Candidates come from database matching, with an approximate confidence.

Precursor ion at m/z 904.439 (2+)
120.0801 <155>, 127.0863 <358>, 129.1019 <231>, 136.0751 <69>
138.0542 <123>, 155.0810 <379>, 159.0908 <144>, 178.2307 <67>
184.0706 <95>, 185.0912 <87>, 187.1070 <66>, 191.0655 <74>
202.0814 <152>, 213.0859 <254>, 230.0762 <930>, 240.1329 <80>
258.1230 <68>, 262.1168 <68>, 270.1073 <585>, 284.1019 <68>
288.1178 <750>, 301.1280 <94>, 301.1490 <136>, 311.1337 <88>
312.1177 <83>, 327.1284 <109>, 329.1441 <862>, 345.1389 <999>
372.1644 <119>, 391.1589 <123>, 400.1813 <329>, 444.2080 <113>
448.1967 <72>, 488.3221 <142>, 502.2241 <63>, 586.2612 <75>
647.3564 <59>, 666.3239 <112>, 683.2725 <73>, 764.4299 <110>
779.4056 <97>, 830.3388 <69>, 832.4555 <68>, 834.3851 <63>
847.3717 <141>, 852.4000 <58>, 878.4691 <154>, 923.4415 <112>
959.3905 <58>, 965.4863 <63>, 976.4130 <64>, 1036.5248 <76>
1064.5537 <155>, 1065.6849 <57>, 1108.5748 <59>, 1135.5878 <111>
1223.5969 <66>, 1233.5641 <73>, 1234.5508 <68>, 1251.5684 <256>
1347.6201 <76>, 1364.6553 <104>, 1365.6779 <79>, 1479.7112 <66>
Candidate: NDVAWNFEKFLVGPDG 99%
Mods: none | Formula: C84H118N20O25 | Calculated mass: 1806.8577 Da | Cleavages seen: 12 of 15 | Protein: Glutathione peroxidase 1 (GPX1, P07203) | Residues: 158-173 | Protein's organism: Homo sapiens | Measured neutral mass: 1806.863 Da
Assigned peaks: 120.0801 [immonium F], 127.0863 [internal GP-CO], 155.0810 [internal GP], 159.0908 [immonium W], 185.0912 [internal PD-CO], 191.0655 [y2], 202.0814 [a2], 213.0859 [internal PD], 230.0762 [b2], 258.1230 [internal AW], 262.1168 [internal NF], 270.1073 [y3-H2O], 288.1178 [y3], 301.1280 [internal WN], 301.1490 [a3], 311.1337 [b3-H2O], 312.1177 [b3-NH3], 327.1284 [y4-H2O], 329.1441 [b3], 345.1389 [y4], 372.1644 [internal AWN], 391.1589 [internal NFE], 400.1813 [b4], 444.2080 [y5], 448.1967 [internal WNF], 488.3221 [internal KFLV], 586.2612 [b5], 683.2725 [b6-NH3], 830.3388 [b7-NH3], 832.4555 [y8], 847.3717 [b7], 959.3905 [b8-NH3], 976.4130 [b8], 1108.5748 [y10], 1233.5641 [b10-H2O], 1234.5508 [b10-NH3], 1251.5684 [b10], 1347.6201 [b11-NH3], 1364.6553 [b11], 1479.7112 [y13]

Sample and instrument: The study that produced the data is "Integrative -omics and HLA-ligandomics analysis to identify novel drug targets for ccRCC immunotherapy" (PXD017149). This one is from Homo sapiens. The sample: material: tumor tissue; clinical group: clear cell renal cell carcinoma; extract: HLA class II peptides (Tü39 and L243 immunoprecipitation). Keep in mind that nobody digested this sample with a protease before measuring it. Precursors were fragmented using HCD; instrument: LTQ Orbitrap.